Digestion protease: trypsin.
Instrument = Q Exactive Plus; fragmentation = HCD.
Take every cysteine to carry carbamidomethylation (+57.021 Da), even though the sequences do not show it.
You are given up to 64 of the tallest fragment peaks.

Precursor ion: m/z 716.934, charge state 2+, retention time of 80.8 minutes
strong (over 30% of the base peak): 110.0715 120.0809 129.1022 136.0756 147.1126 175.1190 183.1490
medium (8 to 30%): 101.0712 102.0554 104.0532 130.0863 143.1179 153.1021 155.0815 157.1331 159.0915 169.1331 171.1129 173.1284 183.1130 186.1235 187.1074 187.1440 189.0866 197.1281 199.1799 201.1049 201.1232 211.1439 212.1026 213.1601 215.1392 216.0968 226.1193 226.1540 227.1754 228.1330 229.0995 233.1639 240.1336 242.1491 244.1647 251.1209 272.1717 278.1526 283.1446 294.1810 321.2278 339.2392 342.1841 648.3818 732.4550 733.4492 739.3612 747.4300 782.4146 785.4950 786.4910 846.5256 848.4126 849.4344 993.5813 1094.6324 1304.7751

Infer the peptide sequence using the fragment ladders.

The 2+ precursor at m/z 716.934 corresponds to a neutral mass of 1431.853 Da.

Here is the y series, read from the C-terminus and starting from water plus a proton (19.018):
y1 147.1126: +128.0948 = K
y2 278.1526: +131.0400 = M
y ion 648.3818: +370.2292 = a gap that this step does not resolve
y ion 846.5256: +198.1438 = a mass that would fit V + V
y ion 993.5813: +147.0557 = F
y ion 1094.6324: +101.0511 = T
y ion 1304.7751: +210.1427 = possibly L/I + P (order not shown)
Last y -> MH+ (whole peptide): 128.09 = K

b ions read from the N-terminal end; the starting point is a proton (1.007):
b2 226.1540: +225.1467 = possibly K + P (order not shown)
b3 339.2392: +113.0852 = L/I
b ion 785.4950: +446.2558 = a gap that this step does not resolve

From b 226.1540, y 1304.7751 and the neutral mass: 97.06 = P

These steps get as far as KPLTF(198.1438 Da)(370.2292 Da)MK, leaving the gaps open. Read L as L or I.

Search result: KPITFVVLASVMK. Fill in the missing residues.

- VV: calculated 198.137, observed 198.1438
- LASV: calculated 370.222, observed 370.2292
Total: 1431.852 Da calculated, 1431.853 Da from the precursor.

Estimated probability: 99%
Assignments:
- 147.1126: y1
- 278.1526: y2
- 648.3818: y6
- 747.4300: y7
- 846.5256: y8
- 993.5813: y9
- 1094.6324: y10
- 1304.7751: y12
- 226.1540: b2
- 339.2392: b3
- 785.4950: b7
- 129.1022: y1-H2O
- 130.0863: y1-NH3
- 321.2278: b3-H2O
- 104.0532: immonium M
- 120.0809: immonium F